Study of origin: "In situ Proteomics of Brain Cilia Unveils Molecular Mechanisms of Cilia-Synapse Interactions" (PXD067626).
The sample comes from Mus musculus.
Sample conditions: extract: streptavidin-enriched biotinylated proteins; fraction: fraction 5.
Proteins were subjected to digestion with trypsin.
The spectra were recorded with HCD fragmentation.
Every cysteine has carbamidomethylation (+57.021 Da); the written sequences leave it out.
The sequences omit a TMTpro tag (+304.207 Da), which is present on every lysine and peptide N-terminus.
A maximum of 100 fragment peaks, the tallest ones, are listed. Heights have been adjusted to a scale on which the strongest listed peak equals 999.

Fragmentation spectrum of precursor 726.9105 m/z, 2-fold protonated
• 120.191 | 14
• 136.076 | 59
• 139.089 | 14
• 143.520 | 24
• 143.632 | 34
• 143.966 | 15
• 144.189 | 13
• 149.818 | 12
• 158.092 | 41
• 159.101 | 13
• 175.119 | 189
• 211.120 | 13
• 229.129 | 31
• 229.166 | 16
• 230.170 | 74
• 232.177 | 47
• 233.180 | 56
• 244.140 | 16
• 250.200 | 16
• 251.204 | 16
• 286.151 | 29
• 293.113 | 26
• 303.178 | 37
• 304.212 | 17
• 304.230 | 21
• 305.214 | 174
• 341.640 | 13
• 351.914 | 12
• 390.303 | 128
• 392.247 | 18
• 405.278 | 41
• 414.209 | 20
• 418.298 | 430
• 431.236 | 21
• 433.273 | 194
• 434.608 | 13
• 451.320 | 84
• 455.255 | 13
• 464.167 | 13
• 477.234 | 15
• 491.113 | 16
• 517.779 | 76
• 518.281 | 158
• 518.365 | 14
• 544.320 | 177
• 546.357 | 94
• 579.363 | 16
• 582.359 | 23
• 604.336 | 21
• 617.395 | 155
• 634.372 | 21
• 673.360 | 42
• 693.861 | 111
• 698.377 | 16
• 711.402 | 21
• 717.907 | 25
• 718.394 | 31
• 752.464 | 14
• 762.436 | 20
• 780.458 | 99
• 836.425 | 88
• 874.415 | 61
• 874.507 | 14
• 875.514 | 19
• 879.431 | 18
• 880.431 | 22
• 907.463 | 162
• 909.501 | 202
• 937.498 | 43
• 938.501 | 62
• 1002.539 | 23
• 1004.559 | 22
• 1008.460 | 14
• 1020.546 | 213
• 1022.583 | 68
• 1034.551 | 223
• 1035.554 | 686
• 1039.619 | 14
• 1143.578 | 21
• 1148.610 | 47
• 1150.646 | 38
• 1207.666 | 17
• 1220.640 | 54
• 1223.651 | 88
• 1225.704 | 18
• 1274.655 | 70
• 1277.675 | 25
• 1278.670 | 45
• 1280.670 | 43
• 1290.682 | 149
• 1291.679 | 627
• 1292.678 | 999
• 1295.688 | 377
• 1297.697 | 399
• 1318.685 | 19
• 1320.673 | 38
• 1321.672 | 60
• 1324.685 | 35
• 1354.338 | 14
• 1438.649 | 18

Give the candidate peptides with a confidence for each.
1. QLAYELQGAR (confident)

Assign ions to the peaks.
1020.546  y9
909.501  b5
433.273  b1
175.119  y1
544.320  y5
305.214  cleaved tag
907.463  y8
617.395  b3
780.458  b4
546.357  b2
836.425  y7
1022.583  b6
136.076  imm. Y
673.360  y6
405.278  a1
158.092  y1-17
1150.646  b7
303.178  y3
718.394  precursor-17(2+)
229.129  y2-17
286.151  y3-17
717.907  precursor-18(2+)
1002.539  y9-18
431.236  y4
414.209  y4-17
1207.666  b8
477.234  internal LAYE
752.464  a4
518.365  a2

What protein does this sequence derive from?
Flotillin-2 (Flot2, Q60634), residues 238 to 247.